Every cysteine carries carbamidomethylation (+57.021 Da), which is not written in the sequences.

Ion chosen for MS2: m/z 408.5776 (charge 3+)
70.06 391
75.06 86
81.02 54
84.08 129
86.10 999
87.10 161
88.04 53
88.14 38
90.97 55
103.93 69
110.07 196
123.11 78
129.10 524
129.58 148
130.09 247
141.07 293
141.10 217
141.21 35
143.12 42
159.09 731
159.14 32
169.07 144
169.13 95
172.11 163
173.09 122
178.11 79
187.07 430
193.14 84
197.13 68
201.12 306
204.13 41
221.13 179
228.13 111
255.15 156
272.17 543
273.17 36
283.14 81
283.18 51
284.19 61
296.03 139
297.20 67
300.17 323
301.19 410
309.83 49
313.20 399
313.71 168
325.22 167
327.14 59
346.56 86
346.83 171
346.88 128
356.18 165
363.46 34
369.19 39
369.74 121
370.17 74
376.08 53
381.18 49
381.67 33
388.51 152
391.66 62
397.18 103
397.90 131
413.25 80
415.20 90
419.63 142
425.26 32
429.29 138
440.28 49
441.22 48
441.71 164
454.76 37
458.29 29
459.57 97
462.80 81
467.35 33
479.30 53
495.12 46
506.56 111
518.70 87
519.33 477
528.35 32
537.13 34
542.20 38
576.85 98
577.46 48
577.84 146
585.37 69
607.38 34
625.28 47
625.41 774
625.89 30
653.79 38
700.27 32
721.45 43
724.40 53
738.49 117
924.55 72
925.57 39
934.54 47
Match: ADLWLPVKPGK
Posterior probability: 99%
Modifications: none; Molecular formula: C59H94N14O14; Theoretical neutral mass: 1222.7074 Da; Precursor mass error: +2.9 ppm; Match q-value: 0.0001; Observed mass: 1222.711 Da
Fragment ions: 301.19 y3; 429.29 y4; 528.35 y5; 625.41 y6; 313.20 y6 2+; 738.49 y7; 369.74 y7 2+; 462.80 y8 2+; 519.33 y9 2+; 346.56 y9 3+; 576.85 y10 2+; 187.07 b2; 130.09 y1-NH3; 283.18 y3-H2O; 721.45 y7-NH3; 413.25 int LWL; 415.20 int DLW; 479.30 int PVKPG; 70.06 imm P; 84.08 imm K-NH3; 86.10 imm L/I; 159.09 imm W

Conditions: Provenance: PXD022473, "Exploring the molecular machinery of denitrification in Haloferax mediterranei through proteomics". The sample analysed here came from Haloferax mediterranei ATCC 33500. Sample details: strain: R-4 (ATCC 33500); material: membrane fraction (detergent micelles); genotype: wild type; treatment: anaerobic with 50 mM nitrate (denitrifying); time: 6 days anaerobic incubation; medium: 20% salt water with 0.5% yeast extract; extract: Triton X-100 solubilised membrane proteins; method: reversed-phase peptide LC, positive ESI QTOF, Auto MS/MS. Protein digestion was performed with trypsin. Fragmentation = CID.